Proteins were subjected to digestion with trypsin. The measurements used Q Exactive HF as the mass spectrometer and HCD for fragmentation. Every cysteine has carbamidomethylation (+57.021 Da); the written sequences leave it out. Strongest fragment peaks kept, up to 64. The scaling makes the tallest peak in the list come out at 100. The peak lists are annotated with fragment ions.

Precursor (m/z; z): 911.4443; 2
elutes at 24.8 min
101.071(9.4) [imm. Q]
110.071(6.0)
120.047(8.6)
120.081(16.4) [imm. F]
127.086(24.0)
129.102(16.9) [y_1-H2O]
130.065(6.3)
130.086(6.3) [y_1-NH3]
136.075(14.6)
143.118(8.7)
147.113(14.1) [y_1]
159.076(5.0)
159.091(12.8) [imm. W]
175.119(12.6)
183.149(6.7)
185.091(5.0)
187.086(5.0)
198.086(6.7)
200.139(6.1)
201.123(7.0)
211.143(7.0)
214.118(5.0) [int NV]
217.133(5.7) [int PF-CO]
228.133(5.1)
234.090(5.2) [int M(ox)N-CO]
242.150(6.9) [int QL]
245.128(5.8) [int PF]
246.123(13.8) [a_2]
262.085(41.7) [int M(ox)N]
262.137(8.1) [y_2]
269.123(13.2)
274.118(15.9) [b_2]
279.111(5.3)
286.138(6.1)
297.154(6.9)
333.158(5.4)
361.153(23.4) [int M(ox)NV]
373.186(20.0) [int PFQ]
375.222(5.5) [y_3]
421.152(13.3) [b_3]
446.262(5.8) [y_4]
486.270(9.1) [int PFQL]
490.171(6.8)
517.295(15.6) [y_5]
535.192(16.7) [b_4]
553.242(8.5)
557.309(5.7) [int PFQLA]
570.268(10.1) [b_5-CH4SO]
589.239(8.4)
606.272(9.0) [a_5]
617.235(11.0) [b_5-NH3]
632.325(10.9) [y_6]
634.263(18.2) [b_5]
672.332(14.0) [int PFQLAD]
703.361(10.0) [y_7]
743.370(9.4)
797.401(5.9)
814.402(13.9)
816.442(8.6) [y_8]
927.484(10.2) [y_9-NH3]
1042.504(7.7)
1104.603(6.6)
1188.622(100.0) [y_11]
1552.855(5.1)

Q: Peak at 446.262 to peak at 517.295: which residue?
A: The distance between the peaks is 71.033, which fits the residue mass of alanine (A), 71.037.

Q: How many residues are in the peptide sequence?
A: The peptide is 16 residues long.

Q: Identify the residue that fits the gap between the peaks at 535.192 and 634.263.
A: Difference 99.071, in line with valine (V) (residue mass 99.068).

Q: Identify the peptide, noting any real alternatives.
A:
  SWM(ox)NVPFQLADAALDK | almost certain, 99%

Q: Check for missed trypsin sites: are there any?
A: No site was missed.

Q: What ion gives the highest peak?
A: Identity of m/z 1188.622: y_11 - the last 11 residues (PFQLADAALDK), charge 1+.

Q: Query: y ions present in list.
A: y1, y2, y3, y4, y5, y6, y7, y8 and y11.